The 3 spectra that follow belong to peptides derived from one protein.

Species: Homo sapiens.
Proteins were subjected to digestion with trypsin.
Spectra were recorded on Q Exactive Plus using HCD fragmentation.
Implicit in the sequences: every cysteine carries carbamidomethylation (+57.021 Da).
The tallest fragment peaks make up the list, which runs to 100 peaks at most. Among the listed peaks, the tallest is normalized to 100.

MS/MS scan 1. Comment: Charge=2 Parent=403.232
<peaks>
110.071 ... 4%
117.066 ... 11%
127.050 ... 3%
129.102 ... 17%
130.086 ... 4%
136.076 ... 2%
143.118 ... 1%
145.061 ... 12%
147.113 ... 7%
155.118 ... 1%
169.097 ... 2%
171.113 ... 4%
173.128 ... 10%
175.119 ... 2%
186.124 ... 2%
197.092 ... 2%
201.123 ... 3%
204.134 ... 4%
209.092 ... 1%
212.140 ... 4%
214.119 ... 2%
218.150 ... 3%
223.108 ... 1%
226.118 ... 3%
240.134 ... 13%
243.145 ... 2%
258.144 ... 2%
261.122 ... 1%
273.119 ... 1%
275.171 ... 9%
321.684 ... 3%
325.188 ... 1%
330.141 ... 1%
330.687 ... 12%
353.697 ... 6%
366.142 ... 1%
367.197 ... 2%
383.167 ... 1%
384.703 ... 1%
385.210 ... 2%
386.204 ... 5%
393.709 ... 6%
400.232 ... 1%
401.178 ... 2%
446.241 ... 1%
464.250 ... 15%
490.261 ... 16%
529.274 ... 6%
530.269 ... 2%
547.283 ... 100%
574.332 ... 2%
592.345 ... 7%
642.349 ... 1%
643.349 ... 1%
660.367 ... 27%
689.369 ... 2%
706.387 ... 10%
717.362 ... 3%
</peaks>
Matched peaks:
- 129.102: y1-H2O
- 130.086: y1-NH3
- 136.076: Y immonium
- 147.113: y1
- 186.124: a2
- 197.092: b2-NH3
- 204.134: y2
- 214.119: b2
- 325.188: b3-NH3
- 353.697: y6 2+
- 367.197: y3
- 446.241: y4-H2O
- 464.250: y4
- 592.345: y5
- 706.387: y6
Shortlist:
  VNKPYGK | 0.99

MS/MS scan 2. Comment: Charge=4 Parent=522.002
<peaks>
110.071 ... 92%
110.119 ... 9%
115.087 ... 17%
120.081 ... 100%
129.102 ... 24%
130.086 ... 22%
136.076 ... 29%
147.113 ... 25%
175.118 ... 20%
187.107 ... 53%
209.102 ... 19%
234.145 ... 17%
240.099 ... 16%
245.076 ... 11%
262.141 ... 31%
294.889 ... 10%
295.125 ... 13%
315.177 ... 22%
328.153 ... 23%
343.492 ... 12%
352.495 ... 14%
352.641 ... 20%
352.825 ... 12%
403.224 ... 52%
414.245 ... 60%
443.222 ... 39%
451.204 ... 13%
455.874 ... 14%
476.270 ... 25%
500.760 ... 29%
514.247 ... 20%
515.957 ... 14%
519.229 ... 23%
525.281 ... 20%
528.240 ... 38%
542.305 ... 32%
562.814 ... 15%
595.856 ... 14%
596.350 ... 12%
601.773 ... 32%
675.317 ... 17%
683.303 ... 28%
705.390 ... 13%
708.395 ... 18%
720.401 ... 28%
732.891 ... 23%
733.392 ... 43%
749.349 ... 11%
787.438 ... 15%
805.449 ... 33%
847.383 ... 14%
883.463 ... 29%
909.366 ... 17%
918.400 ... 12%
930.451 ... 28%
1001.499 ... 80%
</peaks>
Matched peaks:
- 110.071: H immonium
- 120.081: F immonium
- 129.102: y1-H2O
- 130.086: y1-NH3
- 136.076: Y immonium
- 147.113: y1
- 209.102: b2
- 262.141: y2
- 295.125: b5 2+
- 328.153: b3-H2O
- 352.495: b9 3+
- 352.641: b6 2+
- 455.874: b11 3+
- 476.270: y4
- 519.229: b9-H2O 2+
- 528.240: b9 2+
- 601.773: b10 2+
- 683.303: b11 2+
- 720.401: y6
- 847.383: b14-NH3 2+
- 883.463: y7
- 918.400: b8
- 930.451: y15-NH3 2+
Shortlist:
  HAHENDITHFYMLTIDK | 0.99

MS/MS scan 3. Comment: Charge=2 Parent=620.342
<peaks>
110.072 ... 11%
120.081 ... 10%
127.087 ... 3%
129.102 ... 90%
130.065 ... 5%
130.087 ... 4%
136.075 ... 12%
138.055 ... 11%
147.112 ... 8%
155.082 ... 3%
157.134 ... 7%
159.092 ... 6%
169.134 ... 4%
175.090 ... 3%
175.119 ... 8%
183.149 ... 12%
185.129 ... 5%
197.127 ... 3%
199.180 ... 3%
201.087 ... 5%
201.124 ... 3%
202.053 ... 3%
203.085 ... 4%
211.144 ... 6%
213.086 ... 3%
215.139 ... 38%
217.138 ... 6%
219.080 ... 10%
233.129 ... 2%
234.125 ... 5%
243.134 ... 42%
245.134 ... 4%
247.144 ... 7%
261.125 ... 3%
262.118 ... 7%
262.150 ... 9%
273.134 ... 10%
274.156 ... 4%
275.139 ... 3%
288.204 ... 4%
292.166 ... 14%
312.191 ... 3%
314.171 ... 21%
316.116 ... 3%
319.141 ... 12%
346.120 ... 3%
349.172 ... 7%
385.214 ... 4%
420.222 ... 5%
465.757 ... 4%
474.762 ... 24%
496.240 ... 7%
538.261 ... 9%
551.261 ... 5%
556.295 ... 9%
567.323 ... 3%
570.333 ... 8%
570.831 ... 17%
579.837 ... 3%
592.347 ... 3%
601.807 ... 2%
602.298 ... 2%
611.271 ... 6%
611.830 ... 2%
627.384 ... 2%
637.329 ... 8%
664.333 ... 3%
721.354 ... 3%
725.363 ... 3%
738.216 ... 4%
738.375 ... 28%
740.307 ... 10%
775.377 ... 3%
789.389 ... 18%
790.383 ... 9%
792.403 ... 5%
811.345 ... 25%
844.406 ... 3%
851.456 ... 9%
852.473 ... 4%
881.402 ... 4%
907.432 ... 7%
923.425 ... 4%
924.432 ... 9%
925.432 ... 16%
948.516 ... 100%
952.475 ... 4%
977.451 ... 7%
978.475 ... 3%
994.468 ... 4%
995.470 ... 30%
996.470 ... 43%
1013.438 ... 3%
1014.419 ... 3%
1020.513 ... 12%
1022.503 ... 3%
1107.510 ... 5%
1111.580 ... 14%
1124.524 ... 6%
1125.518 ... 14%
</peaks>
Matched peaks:
- 120.081: F immonium
- 136.075: Y immonium
- 175.119: y1
- 262.150: y2
- 274.156: b2-H2O
- 275.139: b2-NH3
- 292.166: b2
- 312.191: internal PLT
- 465.757: y8-H2O 2+
- 474.762: y8 2+
- 538.261: y4
- 556.295: y9 2+
- 611.830: prec-NH3 2+
- 637.329: y5
- 721.354: y6-NH3
- 738.375: y6
- 851.456: y7
- 948.516: y8
- 1111.580: y9
Shortlist:
  KYPLTVFESR | 0.99

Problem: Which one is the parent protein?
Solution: Histone-lysine N-methyltransferase NSD2 (NSD2, O96028).

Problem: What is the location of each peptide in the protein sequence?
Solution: KYPLTVFESR (746-755), VNKPYGK (996-1002), HAHENDITHFYMLTIDK (1108-1124).

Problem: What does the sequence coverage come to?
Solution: They cover 2% of the protein, 34 of its 1365 residues.